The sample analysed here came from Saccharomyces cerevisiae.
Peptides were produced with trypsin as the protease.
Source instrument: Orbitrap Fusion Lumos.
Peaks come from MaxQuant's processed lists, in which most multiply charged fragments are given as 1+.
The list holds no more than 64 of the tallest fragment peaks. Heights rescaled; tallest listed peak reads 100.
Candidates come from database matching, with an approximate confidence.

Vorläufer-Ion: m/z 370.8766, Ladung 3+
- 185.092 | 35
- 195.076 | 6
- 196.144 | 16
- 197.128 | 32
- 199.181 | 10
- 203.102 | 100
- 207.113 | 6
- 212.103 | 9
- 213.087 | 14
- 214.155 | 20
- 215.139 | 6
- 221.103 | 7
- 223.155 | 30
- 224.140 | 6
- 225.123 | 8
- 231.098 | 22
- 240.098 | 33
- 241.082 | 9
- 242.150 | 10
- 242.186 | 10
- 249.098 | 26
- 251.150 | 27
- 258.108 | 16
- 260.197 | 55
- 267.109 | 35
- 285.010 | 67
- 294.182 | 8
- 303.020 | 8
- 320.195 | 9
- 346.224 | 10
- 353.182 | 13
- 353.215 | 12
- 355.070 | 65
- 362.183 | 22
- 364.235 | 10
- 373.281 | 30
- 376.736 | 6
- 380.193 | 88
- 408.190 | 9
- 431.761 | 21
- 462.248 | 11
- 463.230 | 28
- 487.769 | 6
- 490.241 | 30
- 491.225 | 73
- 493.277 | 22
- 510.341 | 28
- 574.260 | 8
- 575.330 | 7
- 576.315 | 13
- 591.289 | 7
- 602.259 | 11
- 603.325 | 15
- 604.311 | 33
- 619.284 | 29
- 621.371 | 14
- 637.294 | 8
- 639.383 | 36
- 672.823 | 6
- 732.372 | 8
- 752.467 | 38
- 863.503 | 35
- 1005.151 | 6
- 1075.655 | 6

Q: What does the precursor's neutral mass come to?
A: First m/z − 1.00728, then × 3: 1109.608 Da.

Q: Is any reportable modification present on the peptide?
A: No, nothing to report.

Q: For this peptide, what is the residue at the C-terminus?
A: Lysine [K].

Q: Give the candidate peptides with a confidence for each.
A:
1) TEQIEHILK [99%]

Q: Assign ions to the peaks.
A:
260.197: y2
373.281: y3
510.341: y4
639.383: y5
320.195: y5^2+
752.467: y6
376.736: y6^2+
294.182: y7^3+
231.098: b2
242.186: y2-H2O
621.371: y5-H2O
863.503: y7-NH3
431.761: y7-H2O^2+
213.087: b2-H2O
203.102: a2
362.183: internal IEH-H2O
364.235: internal HIL
380.193: internal IEH
493.277: internal IEHI